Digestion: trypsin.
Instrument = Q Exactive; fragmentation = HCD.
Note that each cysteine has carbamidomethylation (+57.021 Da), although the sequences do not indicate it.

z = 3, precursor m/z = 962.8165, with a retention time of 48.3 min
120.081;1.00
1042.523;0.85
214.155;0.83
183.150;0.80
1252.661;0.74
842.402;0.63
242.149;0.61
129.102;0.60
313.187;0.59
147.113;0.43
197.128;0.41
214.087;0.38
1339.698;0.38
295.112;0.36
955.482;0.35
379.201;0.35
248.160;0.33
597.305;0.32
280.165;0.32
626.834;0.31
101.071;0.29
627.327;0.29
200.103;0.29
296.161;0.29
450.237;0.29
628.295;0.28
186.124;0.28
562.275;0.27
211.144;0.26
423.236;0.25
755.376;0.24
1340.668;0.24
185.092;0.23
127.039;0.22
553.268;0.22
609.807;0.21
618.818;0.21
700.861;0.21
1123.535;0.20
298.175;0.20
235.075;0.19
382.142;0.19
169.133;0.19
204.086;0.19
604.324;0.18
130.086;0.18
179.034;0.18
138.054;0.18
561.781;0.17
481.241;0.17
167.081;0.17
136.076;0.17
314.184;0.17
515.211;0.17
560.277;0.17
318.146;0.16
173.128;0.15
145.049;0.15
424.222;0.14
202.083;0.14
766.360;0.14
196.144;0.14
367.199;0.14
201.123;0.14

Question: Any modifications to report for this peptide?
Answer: Yes, the peptide is modified: oxidation on M14.

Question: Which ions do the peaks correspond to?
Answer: y1 147.113; y2 248.160; y3 379.201; y4 450.237; y5 597.305; y7 755.376; y8 842.402; y9 955.482; y10 1042.523; y12 1252.661; y12²⁺ 626.834; y13 1339.698; b2 242.149; b3 313.187; b12²⁺ 627.327; b13²⁺ 700.861; y1-H2O 129.102; y1-NH3 130.086; b3-NH3 296.161; b4-H2O 423.236; b4-NH3 424.222; b5-NH3 481.241; b11-NH3 1123.535; b11-H2O²⁺ 561.781; b11-NH3²⁺ 562.275; b12-NH3²⁺ 618.818; a1 101.071; a2 214.155; int(PS-H2O) 167.081; int(IS-CO) 173.128; int(PI-CO) 183.150; int(PS) 185.092; int(GK) 186.124; int(AQ) 200.103; int(IS) 201.123; int(SN) 202.083; int(PI) 211.144; int(M[+15.9949]S) 235.075; int(SPI-H2O) 280.165; int(FM[+15.9949]) 295.112; int(SPI) 298.175; int(QGK) 314.184; int(FM[+15.9949]S) 382.142; int(PSESN) 515.211; int(PSESNI) 628.295; immonium F 120.081

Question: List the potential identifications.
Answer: QLAQGKPSESNIFM[+15.9949]SPISISSAFAMTK (99%)

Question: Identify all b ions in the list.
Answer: b2, b3, b12 and b13.

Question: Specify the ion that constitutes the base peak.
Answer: Identity of m/z 120.081: immonium F - the immonium ion of phenylalanine.

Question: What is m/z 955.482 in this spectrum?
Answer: Assignment for m/z 955.482: y9, i.e. the last 9 residues (ISSAFAMTK), charge 1+.

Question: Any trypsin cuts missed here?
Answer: No, none.